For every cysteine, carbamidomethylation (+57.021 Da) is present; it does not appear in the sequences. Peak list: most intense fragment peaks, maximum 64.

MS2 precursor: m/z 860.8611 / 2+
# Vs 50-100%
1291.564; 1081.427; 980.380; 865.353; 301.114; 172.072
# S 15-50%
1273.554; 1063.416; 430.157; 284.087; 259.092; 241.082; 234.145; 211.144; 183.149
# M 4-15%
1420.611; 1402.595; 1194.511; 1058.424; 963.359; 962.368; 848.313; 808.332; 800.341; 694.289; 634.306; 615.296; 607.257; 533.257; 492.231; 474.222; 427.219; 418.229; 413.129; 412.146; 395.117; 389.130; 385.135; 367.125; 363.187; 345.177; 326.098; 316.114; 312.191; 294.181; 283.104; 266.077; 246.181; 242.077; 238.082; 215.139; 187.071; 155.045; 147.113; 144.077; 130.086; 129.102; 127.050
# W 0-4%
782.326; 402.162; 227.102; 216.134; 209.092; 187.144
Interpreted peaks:
ion	m/z
y1 +K	147.113
y2 +S	234.145
y3 +E	363.187
y4 +E	492.231
y5 +D	607.257
y6 +S	694.289
y7 +N	808.332
y8 +G	865.353
y9 +N[Deamidated]	980.380
y10 +T	1081.427
y11 +L	1194.511
y12 +P	1291.564
y13 +E	1420.611
b2 +NG	172.072
b3 +E	301.114
b4 +E	430.157
y1-H2O	129.102
y1-NH3	130.086
y2-H2O	216.134
y3-H2O	345.177
y4-H2O	474.222
y9-H2O	962.368
y9-NH3	963.359
y10-H2O	1063.416
y12-H2O	1273.554
y13-H2O	1402.595
b2-NH3	155.045
b3-H2O	283.104
b3-NH3	284.087
b4-H2O	412.146
b4-NH3	413.129
a2	144.077
a4	402.162
int. PL-CO	183.149
int. GE	187.071
int. LT-CO	187.144
int. EP-H2O	209.092
int. PL	211.144
int. LT	215.139
int. EP	227.102
int. EE-H2O	241.082
int. EE	259.092
int. PLT-H2O	294.181
int. PLT	312.191
int. GEE	316.114
int. PLTN[Deamidated]	427.219
Putative IDs: {"NGEEPLTN[Deamidated]GNSDEESK": "99%"}
Modified residues: deamidation on N8
Formula: C67H105N19O34
Matched intensity: 87%
Bond coverage: 14 of 15
Observed mass: 1719.708 Da
Residues whose order the peaks leave open: N1-G2

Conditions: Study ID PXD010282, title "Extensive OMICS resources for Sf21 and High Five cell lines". Species listed for the study: Spodoptera frugiperda and Trichoplusia ni. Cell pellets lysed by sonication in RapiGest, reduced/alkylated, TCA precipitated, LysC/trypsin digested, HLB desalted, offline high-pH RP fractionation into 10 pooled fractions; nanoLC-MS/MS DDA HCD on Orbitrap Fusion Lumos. Sample conditions: strain: Sf21; material: cells; extract: tryptic peptides, high pH reversed-phase prefractionated; method: MaxQuant Andromeda peak list, HCD FTMS. The peptides come from proteins digested with trypsin. Processing: isotope clusters collapsed and converted to charge 1; other peaks left as measured.